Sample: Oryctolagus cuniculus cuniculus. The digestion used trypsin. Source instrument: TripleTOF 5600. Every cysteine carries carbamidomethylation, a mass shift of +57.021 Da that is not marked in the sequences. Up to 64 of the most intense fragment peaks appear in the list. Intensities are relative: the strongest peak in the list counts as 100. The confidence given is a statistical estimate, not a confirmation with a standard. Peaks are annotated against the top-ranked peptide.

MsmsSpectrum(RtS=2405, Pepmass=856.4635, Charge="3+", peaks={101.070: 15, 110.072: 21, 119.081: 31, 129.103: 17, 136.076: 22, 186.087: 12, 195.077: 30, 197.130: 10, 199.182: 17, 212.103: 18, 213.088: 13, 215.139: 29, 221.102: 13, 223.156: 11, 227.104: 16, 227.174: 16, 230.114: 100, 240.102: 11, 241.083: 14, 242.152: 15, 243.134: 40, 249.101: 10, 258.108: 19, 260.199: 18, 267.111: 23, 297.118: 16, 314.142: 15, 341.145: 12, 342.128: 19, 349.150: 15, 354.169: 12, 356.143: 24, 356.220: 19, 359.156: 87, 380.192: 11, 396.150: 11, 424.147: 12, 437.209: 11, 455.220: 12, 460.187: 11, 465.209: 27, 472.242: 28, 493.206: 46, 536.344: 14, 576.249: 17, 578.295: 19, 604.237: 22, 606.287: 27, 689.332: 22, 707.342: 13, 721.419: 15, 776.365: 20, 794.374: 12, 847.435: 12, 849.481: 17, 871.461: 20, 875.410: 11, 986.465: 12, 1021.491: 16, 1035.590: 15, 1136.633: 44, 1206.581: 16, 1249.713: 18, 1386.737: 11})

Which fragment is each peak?
260.199: y(2) +LK | 536.344: y(4) +YL | 721.419: y(6) +GQ | 849.481: y(7) +Q | 1035.590: y(9) +SV | 1136.633: y(10) +T | 1249.713: y(11) +I | 871.461: y(15) 2+ | 230.114: b(2) +TQ | 359.156: b(3) +E | 472.242: b(4) +L | 129.103: y(1)-H2O | 212.103: b(2)-H2O | 213.088: b(2)-NH3 | 341.145: b(3)-H2O | 342.128: b(3)-NH3 | 455.220: b(4)-NH3 | 349.150: internal-GQY | 356.143: internal-PEE | 356.220: internal-ELI | 380.192: internal-EHI | 396.150: internal-EEH | 493.206: internal-PEEH | 606.287: internal-PEEHI | 707.342: internal-PEEHIT | 101.070: imm Q | 110.072: imm H | 136.076: imm Y

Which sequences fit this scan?
TQELILQPEEHITSVQGQYLLK
Conf.: 0.99
Lower-ranked matches: nothing close

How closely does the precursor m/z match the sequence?
Using the theoretical m/z of 856.4620, one obtains an error of +1.7 ppm.